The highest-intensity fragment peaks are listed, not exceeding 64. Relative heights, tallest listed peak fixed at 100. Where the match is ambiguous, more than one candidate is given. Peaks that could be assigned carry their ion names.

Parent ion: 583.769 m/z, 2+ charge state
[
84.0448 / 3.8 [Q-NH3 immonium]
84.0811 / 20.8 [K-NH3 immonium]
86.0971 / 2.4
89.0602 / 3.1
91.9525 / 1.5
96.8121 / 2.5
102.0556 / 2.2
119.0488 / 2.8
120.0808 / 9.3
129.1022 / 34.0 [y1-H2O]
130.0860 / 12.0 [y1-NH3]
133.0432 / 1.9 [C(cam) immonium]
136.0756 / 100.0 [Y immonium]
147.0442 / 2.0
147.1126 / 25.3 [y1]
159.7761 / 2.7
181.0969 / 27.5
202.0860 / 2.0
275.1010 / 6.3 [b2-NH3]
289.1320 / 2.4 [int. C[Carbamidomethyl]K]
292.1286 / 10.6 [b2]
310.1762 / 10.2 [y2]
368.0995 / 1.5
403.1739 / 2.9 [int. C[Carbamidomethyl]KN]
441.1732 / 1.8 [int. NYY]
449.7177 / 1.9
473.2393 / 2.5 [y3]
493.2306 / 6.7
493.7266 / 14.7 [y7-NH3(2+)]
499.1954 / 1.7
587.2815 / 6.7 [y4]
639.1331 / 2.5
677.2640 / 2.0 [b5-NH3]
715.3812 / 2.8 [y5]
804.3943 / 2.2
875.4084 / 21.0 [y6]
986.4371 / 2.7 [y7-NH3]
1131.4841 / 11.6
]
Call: YQC[Carbamidomethyl]KNYYK
Chance of being right: 0.99
Modifications: carbamidomethylation on C3; Chemical formula: C53H75N13O15S; Monoisotopic mass: 1165.5226 Da; Protein's organism: Homo sapiens

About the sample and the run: The sample under study is from Homo sapiens. Sample details: material: cerebrospinal fluid. Protease: trypsin. For these measurements the instrument was Q Exactive. Peaks come from MaxQuant's processed lists, in which most multiply charged fragments are given as 1+.